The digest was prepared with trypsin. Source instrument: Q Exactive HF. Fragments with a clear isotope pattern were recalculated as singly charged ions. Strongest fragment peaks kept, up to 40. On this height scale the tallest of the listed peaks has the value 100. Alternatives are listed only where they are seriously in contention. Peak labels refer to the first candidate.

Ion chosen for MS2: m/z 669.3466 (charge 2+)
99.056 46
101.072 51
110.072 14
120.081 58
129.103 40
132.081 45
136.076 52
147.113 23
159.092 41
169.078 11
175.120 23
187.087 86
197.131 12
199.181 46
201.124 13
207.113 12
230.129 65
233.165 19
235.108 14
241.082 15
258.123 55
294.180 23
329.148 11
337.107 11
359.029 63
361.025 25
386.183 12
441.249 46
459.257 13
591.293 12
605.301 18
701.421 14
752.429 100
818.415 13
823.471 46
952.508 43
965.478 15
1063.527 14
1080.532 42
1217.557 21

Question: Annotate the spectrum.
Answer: 752.429 [y6] | 230.129 [a2] | 120.081 [Imm-F] | 258.123 [b2] | 101.072 [Imm-Q] | 823.471 [y7] | 441.249 [y3] | 952.508 [y8] | 159.092 [Imm-W] | 129.103 [y1-H2O] | 147.113 [y1] | 294.180 [y2] | 1063.527 [y9-NH3] | 459.257 [int. PTLF] | 386.183 [b3]

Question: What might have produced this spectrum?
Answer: AWQEAPTLFFK
Posterior probability: 99%

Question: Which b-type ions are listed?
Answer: b2 and b3.